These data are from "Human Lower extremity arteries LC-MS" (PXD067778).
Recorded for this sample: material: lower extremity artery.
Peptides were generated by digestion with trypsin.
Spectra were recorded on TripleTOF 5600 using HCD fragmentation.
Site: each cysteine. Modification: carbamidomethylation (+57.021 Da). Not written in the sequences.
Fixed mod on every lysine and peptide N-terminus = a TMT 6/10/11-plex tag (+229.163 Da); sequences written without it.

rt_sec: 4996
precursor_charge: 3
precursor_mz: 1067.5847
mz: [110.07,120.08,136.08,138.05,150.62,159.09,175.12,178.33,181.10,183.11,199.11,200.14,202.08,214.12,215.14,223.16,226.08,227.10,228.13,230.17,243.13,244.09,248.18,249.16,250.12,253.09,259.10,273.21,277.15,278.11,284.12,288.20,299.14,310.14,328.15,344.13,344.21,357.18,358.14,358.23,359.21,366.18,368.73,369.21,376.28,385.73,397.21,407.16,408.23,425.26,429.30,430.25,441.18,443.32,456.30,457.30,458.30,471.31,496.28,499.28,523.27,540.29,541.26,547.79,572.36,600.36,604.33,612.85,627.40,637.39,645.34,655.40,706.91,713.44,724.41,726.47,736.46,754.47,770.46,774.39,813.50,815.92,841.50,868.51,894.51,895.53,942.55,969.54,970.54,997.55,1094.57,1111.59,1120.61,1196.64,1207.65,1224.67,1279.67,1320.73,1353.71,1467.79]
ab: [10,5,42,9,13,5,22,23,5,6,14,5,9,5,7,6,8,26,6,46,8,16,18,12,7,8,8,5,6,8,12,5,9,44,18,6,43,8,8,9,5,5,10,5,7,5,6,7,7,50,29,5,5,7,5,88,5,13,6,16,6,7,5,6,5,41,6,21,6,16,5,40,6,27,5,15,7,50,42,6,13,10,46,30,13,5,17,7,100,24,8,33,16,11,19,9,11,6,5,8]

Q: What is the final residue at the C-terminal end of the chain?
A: R, that is, arginine.

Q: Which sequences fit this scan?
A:
* AGLELGAEPETIVNSGLISPEGLAIDHIR	very strong

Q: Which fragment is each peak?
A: 110.07 (imm(H)); 175.12 (y1); 230.17 (cleaved tag); 259.10 (NSG internal); 273.21 (a1); 284.12 (PEG internal); 288.20 (y2); 310.14 (PET-H2O internal); 328.15 (PET internal); 358.23 (b2); 366.18 (IDH internal); 397.21 (PEGL internal); 408.23 (y3-NH3); 425.26 (y3); 443.32 (a3); 471.31 (b3); 523.27 (y4-NH3); 540.29 (y4); 572.36 (a4); 600.36 (b4); 604.33 (y11++); 713.44 (b5); 724.41 (y6); 770.46 (b6); 813.50 (a7); 841.50 (b7); 894.51 (y8); 942.55 (a8); 970.54 (b8); 1120.61 (y10); 1196.64 (b10); 1207.65 (y11); 1279.67 (b11-H2O); 1320.73 (y12)